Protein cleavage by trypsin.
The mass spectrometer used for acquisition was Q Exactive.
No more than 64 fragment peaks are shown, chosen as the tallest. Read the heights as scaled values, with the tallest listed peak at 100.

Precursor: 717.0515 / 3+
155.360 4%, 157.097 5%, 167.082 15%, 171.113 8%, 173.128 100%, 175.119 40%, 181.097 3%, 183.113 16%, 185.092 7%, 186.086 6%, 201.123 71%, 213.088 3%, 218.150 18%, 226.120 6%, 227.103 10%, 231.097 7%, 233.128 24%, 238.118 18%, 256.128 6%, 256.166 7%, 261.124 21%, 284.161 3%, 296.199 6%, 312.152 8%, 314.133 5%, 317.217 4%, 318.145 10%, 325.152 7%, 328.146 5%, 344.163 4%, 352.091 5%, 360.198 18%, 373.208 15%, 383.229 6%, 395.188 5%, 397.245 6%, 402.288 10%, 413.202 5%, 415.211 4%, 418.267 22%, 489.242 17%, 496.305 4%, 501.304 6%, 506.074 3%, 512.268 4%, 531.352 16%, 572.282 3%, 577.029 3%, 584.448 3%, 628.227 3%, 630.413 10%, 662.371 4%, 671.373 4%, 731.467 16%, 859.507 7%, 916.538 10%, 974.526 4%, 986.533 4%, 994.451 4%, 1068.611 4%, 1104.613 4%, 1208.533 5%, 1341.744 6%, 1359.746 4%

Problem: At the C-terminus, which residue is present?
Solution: That is lysine (K).

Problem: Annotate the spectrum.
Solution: 173.128 a2, 201.123 b2, 233.128 int PY-28, 418.267 y4, 261.124 int PY, 218.150 y2, 238.118 int PSA-18, 731.467 y7, 531.352 y5, 183.113 b2-18, 167.082 int PS-18, 227.103 int EP, 630.413 y6, 916.538 y9, 171.113 int VA, 231.097 int TE, 185.092 int PS, 186.086 int GQ, 256.128 int PSA, 1341.744 y14-18, 383.229 b4-18, 157.097 int PS-28, 317.217 y3, 1359.746 y14, 671.373 y14-18^2+, 1104.613 y11, 512.268 b5-18, 213.088 int TE-18

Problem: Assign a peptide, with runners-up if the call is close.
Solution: TVVTEPYPSASTGQTVITVAK, 0.99

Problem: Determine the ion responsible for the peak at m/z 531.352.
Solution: Assignment for m/z 531.352: y5, i.e. the last 5 residues (ITVAK), charge 1+.